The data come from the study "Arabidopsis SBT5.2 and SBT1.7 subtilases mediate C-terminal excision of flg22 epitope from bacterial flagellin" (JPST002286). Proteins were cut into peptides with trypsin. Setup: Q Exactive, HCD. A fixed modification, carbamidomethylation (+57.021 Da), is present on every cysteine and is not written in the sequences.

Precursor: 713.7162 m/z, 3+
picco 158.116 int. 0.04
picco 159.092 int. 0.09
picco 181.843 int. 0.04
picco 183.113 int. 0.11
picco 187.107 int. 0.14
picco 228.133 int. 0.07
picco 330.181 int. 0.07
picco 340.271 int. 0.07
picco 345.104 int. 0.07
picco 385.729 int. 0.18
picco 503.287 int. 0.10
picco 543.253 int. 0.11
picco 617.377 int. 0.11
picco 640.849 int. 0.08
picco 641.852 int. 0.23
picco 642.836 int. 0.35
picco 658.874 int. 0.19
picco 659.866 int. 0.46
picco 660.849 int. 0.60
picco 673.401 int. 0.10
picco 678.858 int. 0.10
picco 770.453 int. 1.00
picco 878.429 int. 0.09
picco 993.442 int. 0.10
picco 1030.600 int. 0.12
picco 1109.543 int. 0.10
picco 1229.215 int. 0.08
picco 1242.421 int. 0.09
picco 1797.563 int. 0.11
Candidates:
1. GVAFFGNGPYVFLPGIQISR (confidence 90%)
Modified residues: none; Monoisotopic mass: 2138.1313 Da; Share of listed intensity explained: 35%; Bond coverage: 5 of 19; Order taken from the database: G1-A3, F4-V11, F12-L13, G15-I16, Q17-R20
Peak identities: 503.287 [y4], 673.401 [y6], 770.453 [y7], 385.729 [y7(2+)], 1030.600 [y9], 228.133 [b3], 1109.543 [b11], 993.442 [b10-17]